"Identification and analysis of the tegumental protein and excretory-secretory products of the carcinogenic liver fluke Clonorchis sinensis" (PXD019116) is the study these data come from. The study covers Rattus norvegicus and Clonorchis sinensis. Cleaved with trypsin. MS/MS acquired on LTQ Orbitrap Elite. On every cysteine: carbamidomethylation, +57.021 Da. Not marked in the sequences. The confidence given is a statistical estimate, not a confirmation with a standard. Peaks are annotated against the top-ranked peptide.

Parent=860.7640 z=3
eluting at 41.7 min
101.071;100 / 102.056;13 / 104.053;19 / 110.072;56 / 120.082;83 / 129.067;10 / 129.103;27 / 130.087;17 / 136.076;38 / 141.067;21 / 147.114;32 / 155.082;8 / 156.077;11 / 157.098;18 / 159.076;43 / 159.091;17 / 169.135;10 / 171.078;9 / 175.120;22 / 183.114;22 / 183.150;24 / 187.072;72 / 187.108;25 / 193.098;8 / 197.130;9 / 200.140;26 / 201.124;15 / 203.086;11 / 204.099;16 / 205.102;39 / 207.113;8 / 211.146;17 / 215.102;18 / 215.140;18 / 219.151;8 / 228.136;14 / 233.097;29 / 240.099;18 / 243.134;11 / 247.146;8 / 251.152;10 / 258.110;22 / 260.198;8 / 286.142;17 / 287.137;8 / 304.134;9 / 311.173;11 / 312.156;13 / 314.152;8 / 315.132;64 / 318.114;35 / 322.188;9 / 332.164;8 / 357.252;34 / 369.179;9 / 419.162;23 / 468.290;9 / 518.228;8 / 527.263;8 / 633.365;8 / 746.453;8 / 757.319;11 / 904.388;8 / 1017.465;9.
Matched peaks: imm(Q) 101.071 | imm(E) 102.056 | imm(M) 104.053 | imm(H) 110.072 | imm(F) 120.082 | y1-H2O 129.103 | y1-NH3 130.087 | y1 147.114 | a2 159.076 | b2 187.072 | int. ADA 258.110 | y2 260.198 | int. ADV 286.142 | a3 287.137 | int. TMA 304.134 | b3 315.132 | int. MAD 318.114 | int. AHL 322.188 | int. VTM 332.164 | y3 357.252 | int. TMAD 419.162 | int. HLFE 527.263 | y5 633.365 | y6 746.453
Assignment: GEQVTMADVFSTSSADAHLFEPIK (good)
Mods: none | Chemical formula: C113H174N28O39S | Error: +18.9 ppm | Matched intensity: 55% | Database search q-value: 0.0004 | Measured neutral mass: 2579.270 Da | Residues whose order the peaks leave open: G1-E2, V4-H18, F20-E21